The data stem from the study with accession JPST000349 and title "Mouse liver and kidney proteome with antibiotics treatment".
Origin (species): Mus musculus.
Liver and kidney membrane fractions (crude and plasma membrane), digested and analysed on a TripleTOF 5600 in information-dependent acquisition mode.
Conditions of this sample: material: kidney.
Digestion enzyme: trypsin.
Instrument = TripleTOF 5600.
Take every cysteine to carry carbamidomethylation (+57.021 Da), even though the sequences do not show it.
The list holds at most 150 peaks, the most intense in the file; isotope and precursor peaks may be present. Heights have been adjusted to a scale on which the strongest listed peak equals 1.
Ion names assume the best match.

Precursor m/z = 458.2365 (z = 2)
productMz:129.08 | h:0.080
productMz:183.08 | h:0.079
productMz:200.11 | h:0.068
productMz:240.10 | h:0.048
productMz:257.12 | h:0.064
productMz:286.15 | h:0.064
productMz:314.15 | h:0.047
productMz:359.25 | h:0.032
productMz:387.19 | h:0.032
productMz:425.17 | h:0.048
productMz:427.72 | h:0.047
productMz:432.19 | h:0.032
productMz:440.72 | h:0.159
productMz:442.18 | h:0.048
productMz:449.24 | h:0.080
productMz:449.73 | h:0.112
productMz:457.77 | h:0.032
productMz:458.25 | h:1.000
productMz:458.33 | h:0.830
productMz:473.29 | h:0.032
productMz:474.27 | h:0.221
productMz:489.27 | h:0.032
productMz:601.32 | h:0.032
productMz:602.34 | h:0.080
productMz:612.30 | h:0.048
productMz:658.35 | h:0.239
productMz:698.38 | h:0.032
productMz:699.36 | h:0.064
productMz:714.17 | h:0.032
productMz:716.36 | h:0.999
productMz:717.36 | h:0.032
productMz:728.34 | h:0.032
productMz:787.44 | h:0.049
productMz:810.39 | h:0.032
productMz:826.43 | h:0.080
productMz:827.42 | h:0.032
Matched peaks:
  474.27 y_4+
  602.34 y_5+
  716.36 y_7+
  257.12 b_3+
  314.15 b_4+
  612.30 b_7+
  286.15 y_2-H2O+
  826.43 y_8-H2O+
  183.08 b_2-NH3+
  240.10 b_3-NH3+
  425.17 b_5-NH3+
  449.73 precursor-NH3++
  717.36 y_7+ isotope
  827.42 y_8-H2O+ isotope
Proposed peptides:
#1 AQGGQGLER (99%)
Modifications: none; Share of listed intensity explained: 39%; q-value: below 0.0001; Neutral mass: 914.458 Da; Residues whose order the peaks leave open: A1-Q2, G6-L7, E8-R9